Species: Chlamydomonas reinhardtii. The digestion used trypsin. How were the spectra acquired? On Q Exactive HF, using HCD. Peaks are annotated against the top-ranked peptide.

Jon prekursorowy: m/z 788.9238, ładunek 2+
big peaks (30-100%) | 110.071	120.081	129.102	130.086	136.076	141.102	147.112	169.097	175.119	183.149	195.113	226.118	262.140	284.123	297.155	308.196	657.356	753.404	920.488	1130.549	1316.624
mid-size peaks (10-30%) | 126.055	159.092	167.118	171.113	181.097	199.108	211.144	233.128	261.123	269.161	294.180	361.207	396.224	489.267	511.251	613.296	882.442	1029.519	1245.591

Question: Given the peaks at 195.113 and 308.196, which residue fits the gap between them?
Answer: For a gap of 113.083, the match is leucine or isoleucine (L/I), with residue mass 113.084.

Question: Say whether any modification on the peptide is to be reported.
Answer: No modification to report.

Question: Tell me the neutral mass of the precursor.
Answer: Computed: 1575.833 Da. Method: (m/z − 1.00728) × 2.

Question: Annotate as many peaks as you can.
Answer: 129.102 y1-H2O+; 130.086 y1-NH3+; 147.112 y1+; 159.092 immonium W; 167.118 a2+; 195.113 b2+; 226.118 internal PAG; 262.140 y2+; 284.123 internal DPA; 297.155 internal PAGA; 308.196 b3+; 361.207 y3+; 396.224 internal PAGAV; 489.267 y5+; 511.251 internal PAGAVD; 613.296 internal PTLWD; 657.356 y7+; 920.488 b8+

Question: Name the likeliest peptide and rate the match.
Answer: PPLPTLWDPAGAVDK, 99%

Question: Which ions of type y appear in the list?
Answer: y1, y2, y3, y5 and y7.

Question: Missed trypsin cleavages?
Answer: No, none.

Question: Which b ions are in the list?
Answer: b2, b3 and b8.

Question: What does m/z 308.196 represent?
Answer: The ion at m/z 308.196 is b3+, corresponding to the first 3 residues (PPL), charge 1+.